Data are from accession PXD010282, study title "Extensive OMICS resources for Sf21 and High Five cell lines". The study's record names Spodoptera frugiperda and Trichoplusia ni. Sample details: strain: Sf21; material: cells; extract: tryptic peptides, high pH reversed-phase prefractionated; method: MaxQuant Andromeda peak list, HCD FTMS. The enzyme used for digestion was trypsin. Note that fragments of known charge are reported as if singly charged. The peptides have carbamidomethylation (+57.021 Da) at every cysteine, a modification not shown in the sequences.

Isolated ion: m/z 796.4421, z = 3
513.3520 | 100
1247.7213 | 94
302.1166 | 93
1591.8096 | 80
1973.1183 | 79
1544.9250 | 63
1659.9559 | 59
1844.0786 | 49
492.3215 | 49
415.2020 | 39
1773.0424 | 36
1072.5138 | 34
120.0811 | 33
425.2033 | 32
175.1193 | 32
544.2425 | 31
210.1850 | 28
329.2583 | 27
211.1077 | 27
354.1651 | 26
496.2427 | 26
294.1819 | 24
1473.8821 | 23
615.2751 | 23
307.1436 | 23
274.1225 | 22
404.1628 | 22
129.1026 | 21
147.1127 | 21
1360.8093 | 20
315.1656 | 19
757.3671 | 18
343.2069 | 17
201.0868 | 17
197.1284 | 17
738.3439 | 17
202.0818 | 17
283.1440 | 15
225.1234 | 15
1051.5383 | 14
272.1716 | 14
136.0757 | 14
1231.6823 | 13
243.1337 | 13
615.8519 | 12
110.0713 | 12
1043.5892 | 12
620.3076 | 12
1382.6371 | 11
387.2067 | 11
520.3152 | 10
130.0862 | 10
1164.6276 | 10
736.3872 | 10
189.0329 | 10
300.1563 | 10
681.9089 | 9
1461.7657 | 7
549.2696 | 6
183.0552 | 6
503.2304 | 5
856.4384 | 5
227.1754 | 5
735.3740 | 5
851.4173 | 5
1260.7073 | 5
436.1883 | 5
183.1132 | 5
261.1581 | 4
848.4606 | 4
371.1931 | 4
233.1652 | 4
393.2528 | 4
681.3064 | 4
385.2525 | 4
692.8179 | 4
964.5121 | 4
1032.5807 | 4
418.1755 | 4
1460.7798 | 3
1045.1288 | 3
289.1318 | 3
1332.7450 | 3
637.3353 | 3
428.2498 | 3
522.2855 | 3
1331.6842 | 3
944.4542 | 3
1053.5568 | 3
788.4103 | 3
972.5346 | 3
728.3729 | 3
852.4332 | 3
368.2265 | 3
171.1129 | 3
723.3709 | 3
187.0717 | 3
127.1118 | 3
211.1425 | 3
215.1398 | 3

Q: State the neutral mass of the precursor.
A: 2386.304 Da, i.e. (m/z − 1.00728) × 3.

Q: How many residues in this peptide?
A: Residues: 21.

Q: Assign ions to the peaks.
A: 513.35 -> y(4) | 1247.72 -> y(11) | 302.12 -> b(2) | 1973.12 -> y(18) | 1544.93 -> y(14) | 1659.96 -> y(15) | 1844.08 -> y(17) | 415.20 -> b(3) | 1773.04 -> y(16) | 175.12 -> y(1) | 544.24 -> b(4) | 1473.88 -> y(13) | 615.28 -> b(5) | 274.12 -> a(2) | 1360.81 -> y(12) | 201.09 -> int EA | 225.12 -> int IE-H2O | 243.13 -> int IE | 615.85 -> y(11)-NH3^2 | 387.21 -> a(3) | 189.03 -> b(1) | 300.16 -> int ALD | 227.18 -> int LI | 371.19 -> int ALDA | 385.25 -> y(3) | 728.37 -> b(6) | 368.23 -> y(3)-NH3 | 187.07 -> int DA | 211.14 -> int LP | 215.14 -> int IE-CO

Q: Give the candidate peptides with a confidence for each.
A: [Formyl]-CLIEALDAILPPARPTDKPLR
Estimated confidence: 90%
Also possible: none close